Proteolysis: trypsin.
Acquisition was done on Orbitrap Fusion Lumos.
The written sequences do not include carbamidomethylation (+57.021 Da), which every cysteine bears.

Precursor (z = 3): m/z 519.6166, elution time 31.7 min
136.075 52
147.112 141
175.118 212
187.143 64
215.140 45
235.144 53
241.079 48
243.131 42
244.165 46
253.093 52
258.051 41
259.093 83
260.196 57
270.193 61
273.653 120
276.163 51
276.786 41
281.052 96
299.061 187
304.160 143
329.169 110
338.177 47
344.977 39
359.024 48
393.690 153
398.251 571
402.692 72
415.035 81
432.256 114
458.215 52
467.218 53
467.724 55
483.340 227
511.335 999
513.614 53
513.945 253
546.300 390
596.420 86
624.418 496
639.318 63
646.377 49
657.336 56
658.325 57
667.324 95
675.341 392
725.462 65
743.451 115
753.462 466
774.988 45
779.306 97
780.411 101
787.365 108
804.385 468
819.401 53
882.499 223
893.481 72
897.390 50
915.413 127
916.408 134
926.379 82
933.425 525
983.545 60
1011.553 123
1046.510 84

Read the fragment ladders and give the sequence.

The precursor m/z of 519.6166 at charge 3+ translates to a neutral mass of 1555.828 Da.

In the y series, reading runs from the C-terminus and begins at water plus a proton (19.018):
y1 175.118: +156.100 = R
y2 304.160: +129.042 = E
y3 432.256: +128.096 = K
y4 546.300: +114.044 = N
y5 675.341: +129.041 = E
y6 804.385: +129.044 = E
y7 933.425: +129.040 = E
y8 1046.510: +113.085 = L/I
Delta mass, final y ion to intact peptide (MH+): 510.33 = residues left unassigned

Beginning at a proton (1.007), read the b ions from the N-terminus:
b2 270.193: +269.186 = a mass that would fit L/I + R
b3 398.251: +128.058 = Q
b4 511.335: +113.084 = L/I
b5 624.418: +113.083 = L/I
b6 753.462: +129.044 = E
b7 882.499: +129.037 = E
b8 1011.553: +129.054 = E

That gives [269.186]QLLEEENKER; these steps do not settle the rest. Each L may be isoleucine.

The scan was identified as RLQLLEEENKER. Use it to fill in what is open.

RL weighs 269.185, for the gap of 269.186.
Total: 1555.832 Da calculated, 1555.828 Da from the precursor.

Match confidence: 99%
Assignments:
mz,ion
175.118,y1
304.160,y2
432.256,y3
546.300,y4
273.653,y4++
675.341,y5
338.177,y5++
804.385,y6
402.692,y6++
933.425,y7
467.218,y7++
1046.510,y8
270.193,b2
398.251,b3
511.335,b4
624.418,b5
753.462,b6
882.499,b7
1011.553,b8
657.336,y5-H2O
329.169,y5-H2O++
787.365,y6-NH3
393.690,y6-H2O++
915.413,y7-H2O
916.408,y7-NH3
458.215,y7-H2O++
483.340,a4
596.420,a5
725.462,a6
983.545,a8
513.614,precursor-H2O+++
513.945,precursor-NH3+++
241.079,int EE-H2O
259.093,int EE
467.724,y7++ iso1